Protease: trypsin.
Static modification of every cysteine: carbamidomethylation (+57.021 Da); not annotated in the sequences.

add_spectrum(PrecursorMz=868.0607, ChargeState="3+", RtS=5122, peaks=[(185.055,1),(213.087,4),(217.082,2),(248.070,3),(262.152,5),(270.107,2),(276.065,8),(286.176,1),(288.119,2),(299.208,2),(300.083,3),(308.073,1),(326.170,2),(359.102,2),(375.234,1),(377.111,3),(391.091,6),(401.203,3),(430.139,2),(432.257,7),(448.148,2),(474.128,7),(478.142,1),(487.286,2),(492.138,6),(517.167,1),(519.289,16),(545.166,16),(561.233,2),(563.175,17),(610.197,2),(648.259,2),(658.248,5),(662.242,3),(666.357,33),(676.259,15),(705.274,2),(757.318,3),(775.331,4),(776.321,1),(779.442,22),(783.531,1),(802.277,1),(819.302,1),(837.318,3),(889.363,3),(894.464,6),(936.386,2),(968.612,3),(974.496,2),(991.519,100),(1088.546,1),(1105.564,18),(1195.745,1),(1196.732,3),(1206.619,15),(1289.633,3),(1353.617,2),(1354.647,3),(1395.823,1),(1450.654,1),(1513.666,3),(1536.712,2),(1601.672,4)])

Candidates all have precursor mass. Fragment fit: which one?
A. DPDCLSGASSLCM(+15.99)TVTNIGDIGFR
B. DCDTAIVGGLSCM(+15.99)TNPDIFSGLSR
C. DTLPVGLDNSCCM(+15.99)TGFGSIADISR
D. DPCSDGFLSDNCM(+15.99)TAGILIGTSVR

It's B: DCDTAIVGGLSCM(+15.99)TNPDIFSGLSR.

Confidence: near certain, 99%
Assigned peaks: 213.09 is internal-PD; 217.08 is internal-DT; 248.07 is a2; 262.15 is y2; 270.11 is internal-DTA-H2O; 276.07 is b2; 286.18 is internal-TAI; 288.12 is internal-DTA; 308.07 is internal-CM(+15.99); 326.17 is internal-PDI; 359.10 is internal-CDT-H2O; 375.23 is y3; 377.11 is internal-CDT; 391.09 is b3; 401.20 is internal-DTAI; 432.26 is y4; 448.15 is internal-CDTA; 474.13 is b4-H2O; 492.14 is b4; 519.29 is y5; 545.17 is b5-H2O; 563.18 is b5; 658.25 is b6-H2O; 666.36 is y6; 676.26 is b6; 757.32 is b7-H2O; 775.33 is b7; 779.44 is y7; 889.36 is b9; 894.46 is y8; 974.50 is y9-NH3; 991.52 is y9; 1088.55 is y10-NH3; 1105.56 is y10; 1206.62 is y11; 1513.67 is y13; 1536.71 is y14-CH4SO